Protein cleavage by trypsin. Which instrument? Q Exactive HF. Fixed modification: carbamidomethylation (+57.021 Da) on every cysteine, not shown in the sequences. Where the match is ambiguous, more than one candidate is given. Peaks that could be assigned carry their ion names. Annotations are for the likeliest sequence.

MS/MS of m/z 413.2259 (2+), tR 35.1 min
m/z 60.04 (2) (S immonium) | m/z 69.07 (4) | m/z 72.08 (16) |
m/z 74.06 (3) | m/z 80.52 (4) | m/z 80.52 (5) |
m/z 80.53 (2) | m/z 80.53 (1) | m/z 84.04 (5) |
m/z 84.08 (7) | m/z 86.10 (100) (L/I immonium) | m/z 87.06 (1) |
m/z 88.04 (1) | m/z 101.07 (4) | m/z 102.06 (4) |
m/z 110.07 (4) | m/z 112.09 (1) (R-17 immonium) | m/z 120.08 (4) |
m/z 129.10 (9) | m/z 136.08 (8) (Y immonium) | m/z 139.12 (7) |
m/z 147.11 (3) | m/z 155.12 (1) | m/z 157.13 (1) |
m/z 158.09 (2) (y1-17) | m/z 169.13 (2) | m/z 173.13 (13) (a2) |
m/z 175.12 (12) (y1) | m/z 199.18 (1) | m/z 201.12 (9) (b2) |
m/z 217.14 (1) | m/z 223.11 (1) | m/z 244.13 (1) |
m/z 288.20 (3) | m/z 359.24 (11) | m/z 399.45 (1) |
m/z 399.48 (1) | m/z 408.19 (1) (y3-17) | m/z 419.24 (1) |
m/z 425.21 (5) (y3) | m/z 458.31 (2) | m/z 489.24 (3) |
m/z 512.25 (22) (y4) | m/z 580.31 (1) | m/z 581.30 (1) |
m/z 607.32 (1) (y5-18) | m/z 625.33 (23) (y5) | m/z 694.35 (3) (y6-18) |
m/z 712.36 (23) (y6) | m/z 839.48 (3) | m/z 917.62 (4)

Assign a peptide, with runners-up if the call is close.
ISLSYSR
Match confidence: secure, 99%